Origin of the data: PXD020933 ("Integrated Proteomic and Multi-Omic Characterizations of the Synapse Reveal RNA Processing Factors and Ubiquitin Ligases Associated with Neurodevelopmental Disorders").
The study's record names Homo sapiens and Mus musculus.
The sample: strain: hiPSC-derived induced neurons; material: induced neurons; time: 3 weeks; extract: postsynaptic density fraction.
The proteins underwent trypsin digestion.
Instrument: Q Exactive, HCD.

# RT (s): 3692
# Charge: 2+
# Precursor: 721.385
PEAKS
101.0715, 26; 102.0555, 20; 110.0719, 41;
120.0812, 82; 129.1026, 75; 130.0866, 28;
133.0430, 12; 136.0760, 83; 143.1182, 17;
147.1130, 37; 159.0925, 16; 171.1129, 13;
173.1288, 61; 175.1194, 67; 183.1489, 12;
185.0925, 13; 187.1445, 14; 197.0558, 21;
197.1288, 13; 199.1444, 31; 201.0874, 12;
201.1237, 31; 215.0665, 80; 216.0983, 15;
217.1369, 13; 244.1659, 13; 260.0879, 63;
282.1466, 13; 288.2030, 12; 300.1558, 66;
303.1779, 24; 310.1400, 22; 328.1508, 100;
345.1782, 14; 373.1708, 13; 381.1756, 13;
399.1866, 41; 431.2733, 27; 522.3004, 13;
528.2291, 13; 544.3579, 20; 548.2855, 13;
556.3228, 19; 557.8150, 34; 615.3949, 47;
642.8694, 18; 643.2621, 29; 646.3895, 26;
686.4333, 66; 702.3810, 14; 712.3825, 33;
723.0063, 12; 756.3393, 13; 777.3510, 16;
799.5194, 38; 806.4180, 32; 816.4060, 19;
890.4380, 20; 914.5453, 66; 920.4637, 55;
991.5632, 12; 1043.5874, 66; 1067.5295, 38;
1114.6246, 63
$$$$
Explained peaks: 175.1194 y1 +R, 303.1779 y2 +Q, 431.2733 y3 +K, 544.3579 y4 +L, 615.3949 y5 +A, 686.4333 y6 +A, 799.5194 y7 +L, 914.5453 y8 +D, 1043.5874 y9 +E, 522.3004 y9^2, 1114.6246 y10 +A, 557.8150 y10^2, 642.8694 y12^2 +GL, 215.0665 b2 +(+42.01)-DG, 328.1508 b3 +L, 399.1866 b4 +A, 528.2291 b5 +E, 643.2621 b6 +D, 756.3393 b7 +L, 197.0558 b2-H2O, 310.1400 b3-H2O, 381.1756 b4-H2O, 300.1558 a3, 712.3825 parent-H2O^2, 143.1182 int GL-CO, 171.1129 int GL, 201.0874 int AE, 101.0715 imm(Q), 102.0555 imm(E)
Sequence: (+42.01)-DGLAEDLAALKQR, fairly confident
Chemical formula: C61H104N18O22
Theoretical neutral mass: 1440.7573 Da
Matched intensity: 52%
Bond coverage: 12 of 12
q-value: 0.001